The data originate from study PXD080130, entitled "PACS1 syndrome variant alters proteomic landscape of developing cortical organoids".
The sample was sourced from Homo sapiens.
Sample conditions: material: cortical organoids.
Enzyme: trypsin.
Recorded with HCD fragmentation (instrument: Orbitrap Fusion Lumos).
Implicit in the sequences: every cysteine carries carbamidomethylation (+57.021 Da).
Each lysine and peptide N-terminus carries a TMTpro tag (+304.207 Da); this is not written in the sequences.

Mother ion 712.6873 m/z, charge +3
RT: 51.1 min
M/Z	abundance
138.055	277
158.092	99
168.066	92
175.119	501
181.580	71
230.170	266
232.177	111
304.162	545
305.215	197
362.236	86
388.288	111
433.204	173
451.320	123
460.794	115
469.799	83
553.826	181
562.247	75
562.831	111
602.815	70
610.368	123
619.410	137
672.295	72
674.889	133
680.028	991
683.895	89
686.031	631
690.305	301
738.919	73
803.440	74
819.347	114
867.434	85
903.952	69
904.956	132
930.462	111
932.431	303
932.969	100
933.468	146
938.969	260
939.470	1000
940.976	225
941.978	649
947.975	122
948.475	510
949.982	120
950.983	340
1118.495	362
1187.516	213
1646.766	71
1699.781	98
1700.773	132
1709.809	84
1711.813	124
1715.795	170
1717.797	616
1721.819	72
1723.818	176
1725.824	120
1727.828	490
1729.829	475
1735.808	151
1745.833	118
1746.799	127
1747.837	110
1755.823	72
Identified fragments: y1 +R at 175.12, y2 +E at 304.16, y3 +E at 433.20, y4 +E at 562.25, y5 +Q at 690.31, y6 +E at 819.35, y7 +L at 932.43, y9 +GE at 1118.50, y11 +KS(+79.97) at 1717.80, b1 +G at 362.24, b6^2+ at 602.82, y1-NH3 at 158.09, y5-H2O at 672.30, y10-H3PO4 at 1187.52, y11-H2O at 1699.78, y11-NH3 at 1700.77, b4-H3PO4^2+ at 460.79, b6-H3PO4^2+ at 553.83, b7-H3PO4^2+ at 610.37, b8-H3PO4^2+ at 674.89, b9-H3PO4^2+ at 738.92, b10-H3PO4^2+ at 803.44, precursor-H3PO4^3+ at 680.03, whole tag at 305.22
Interpretation: GGKS(+79.97)GELEQEEER (confidence 0.99)
Chemical formula: C73[13C]14H145N20[15N]4O35P; Calculated mass: 2135.0393 Da; Bond coverage: 10 of 12; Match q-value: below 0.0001; Observed mass: 2135.040 Da